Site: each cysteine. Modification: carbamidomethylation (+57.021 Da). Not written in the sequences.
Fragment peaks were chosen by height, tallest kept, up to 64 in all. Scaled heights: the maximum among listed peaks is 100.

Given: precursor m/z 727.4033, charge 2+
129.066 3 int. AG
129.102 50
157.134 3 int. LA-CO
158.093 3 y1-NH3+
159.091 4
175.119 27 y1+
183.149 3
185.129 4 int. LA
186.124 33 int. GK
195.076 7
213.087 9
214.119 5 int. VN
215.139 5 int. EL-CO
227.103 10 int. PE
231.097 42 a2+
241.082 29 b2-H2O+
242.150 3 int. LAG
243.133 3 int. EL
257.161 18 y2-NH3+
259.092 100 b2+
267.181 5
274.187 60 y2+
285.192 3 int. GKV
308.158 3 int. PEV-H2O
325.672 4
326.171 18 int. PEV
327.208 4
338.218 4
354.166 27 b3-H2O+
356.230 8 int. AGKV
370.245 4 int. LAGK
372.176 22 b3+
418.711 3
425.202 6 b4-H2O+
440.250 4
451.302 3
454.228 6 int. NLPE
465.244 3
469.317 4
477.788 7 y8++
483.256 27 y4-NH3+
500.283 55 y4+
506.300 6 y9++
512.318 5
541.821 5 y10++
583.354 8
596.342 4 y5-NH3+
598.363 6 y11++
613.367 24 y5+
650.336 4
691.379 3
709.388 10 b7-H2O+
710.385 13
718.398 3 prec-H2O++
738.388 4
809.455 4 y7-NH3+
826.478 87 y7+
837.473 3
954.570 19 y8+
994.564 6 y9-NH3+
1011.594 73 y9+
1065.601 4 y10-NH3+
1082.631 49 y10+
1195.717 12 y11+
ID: EELAGKVNLPEVR
Match probability: 99%
Not ruled out: none
Mods: none
Elemental formula: C63H108N18O21
Precursor mass error: -1.1 ppm
Neutral mass: 1452.792 Da

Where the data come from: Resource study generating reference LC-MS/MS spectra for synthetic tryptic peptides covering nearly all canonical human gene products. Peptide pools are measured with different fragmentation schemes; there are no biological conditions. Experimental condition: run type: standard. Fragmentation was carried out by HCD. The peptides are synthetic standards.